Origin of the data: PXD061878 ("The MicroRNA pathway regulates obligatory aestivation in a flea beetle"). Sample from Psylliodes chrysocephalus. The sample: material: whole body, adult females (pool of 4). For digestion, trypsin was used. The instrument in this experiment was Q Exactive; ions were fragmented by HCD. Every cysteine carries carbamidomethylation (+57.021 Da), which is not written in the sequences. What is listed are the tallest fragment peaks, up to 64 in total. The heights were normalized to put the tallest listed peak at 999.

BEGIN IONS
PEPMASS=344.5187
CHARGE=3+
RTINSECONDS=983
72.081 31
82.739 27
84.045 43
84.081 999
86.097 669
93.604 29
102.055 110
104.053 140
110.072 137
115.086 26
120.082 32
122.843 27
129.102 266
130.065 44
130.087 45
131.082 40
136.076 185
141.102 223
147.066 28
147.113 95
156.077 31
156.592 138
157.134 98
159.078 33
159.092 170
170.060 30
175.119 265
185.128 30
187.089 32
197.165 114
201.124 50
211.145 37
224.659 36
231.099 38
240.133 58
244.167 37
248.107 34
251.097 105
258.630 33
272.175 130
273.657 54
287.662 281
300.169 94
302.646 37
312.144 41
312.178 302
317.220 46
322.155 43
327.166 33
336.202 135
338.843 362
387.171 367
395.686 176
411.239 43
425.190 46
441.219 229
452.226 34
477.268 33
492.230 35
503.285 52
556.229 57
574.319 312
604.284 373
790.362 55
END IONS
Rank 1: KIWYEHR, 0.99
Precursor mass error: -0.6 ppm; Matched intensity: 62%; Bonds covered: 6 of 6; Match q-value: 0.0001; Protein match: Isocitrate dehydrogenase [NADP] (PSYICH_LOCUS5210, A0A9P0CM69); Organism: Psylliodes chrysocephalus; Neutral mass: 1030.534 Da; Order not shown by the fragments: none
Fragment ions:
  175.119 y1
  312.178 y2
  156.592 y2²⁺
  441.219 y3
  604.284 y4
  302.646 y4²⁺
  790.362 y5
  395.686 y5²⁺
  452.226 y6²⁺
  387.171 y5-NH3²⁺
  411.239 b3-NH3
  338.843 parent-NH3³⁺
  272.175 IW-CO internal
  300.169 IW internal
  84.045 imm. E-H2O
  84.081 imm. K-NH3
  86.097 imm. L/I
  102.055 imm. E
  110.072 imm. H
  136.076 imm. Y
  159.092 imm. W